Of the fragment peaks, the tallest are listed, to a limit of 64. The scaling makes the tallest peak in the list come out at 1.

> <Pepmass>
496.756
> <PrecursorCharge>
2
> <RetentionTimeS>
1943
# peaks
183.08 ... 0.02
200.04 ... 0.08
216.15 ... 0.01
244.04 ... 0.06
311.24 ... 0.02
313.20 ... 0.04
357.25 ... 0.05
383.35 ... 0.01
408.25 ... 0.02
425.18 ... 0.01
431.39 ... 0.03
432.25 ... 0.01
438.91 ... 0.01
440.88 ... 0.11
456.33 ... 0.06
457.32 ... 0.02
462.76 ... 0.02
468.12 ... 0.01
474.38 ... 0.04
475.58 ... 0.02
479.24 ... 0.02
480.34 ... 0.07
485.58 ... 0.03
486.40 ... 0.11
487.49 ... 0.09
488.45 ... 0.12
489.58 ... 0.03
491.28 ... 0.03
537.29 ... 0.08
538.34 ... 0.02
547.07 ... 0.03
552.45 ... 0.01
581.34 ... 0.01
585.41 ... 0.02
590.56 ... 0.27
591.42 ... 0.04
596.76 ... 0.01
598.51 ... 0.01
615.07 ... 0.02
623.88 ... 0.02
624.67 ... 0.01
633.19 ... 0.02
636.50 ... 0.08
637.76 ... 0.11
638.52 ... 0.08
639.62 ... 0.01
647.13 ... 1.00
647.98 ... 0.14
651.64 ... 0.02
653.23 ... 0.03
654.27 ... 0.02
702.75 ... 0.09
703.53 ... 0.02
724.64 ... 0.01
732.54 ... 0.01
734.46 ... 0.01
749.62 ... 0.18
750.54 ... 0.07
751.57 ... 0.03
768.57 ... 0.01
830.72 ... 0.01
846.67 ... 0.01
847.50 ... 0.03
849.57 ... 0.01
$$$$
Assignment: [Carbamidomethyl]-GELVEFNK
Estimated probability: 70%
Not ruled out: GE[Carbamidomethyl]LVEFNK (confidence 20%)
Too few site-determining ions to place the modification firmly.
Protein: Phosphate import ATP-binding protein PstB (pstB, Q6MTC1)
Neutral mass: 991.497 Da
Assignments for the leading candidate:
| m/z | ion |
|---|---|
| 357.25 | b3 |
| 456.33 | b4 |
| 457.32 | b4 isotope |
| 537.29 | y4 |
| 538.34 | y4 isotope |
| 585.41 | b5 |
| 636.50 | y5 |
| 749.62 | y6 |
| 750.54 | y6 isotope |

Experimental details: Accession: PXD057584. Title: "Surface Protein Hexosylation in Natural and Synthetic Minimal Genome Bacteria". Species in the dataset: Mycoplasmoides genitalium G37 and Mycoplasma mycoides subsp. capri str. GM12. The sample: strain: JCVI-Syn3A; material: membrane-enriched cell fraction; genotype: synthetic minimal genome; medium: SP4 medium with 3 mg/mL maltose; time: stationary phase; extract: trypsin/Lys-C digest, C18 cleanup. Proteins were cut into peptides with trypsin. Analysis was carried out on LTQ Orbitrap Velos Pro. Expect fragment mass errors of up to 0.5 m/z.